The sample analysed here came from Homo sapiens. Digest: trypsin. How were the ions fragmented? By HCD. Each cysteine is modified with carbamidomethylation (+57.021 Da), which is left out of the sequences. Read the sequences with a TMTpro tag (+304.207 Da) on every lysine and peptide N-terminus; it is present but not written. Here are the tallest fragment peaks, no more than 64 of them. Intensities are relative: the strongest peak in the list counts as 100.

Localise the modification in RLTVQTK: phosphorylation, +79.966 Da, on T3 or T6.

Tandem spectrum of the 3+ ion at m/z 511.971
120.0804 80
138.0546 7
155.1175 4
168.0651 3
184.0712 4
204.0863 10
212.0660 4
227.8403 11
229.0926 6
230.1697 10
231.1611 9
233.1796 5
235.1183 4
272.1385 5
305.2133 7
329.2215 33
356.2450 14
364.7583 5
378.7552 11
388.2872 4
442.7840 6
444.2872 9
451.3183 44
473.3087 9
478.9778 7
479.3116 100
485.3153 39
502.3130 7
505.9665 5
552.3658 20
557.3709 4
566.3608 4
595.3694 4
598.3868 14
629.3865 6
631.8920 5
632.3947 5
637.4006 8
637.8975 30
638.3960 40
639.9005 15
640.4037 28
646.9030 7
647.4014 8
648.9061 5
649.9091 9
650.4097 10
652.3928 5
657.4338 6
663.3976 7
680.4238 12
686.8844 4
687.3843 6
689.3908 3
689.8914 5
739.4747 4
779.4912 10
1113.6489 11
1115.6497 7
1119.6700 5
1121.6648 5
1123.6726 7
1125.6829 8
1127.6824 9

The peptide is RLT[Phospho]VQTK; the site is T3. For y2 at 552.3658, y3 at 680.4238 and y4 at 779.4912, T3 gives a match and placement on T6 gives none.

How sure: 99%
Annotated peaks: y1 = 451.3183, y2 = 552.3658, y3 = 680.4238, y4 = 779.4912, b1^2+ = 231.1611, y3-17 = 663.3976, b2-17 = 557.3709, b3-98 = 657.4338, b3-98^2+ = 329.2215, b4-98^2+ = 378.7552, b5-98^2+ = 442.7840, prec-98^3+ = 479.3116, prec-18^3+ = 505.9665, intact tag = 305.2133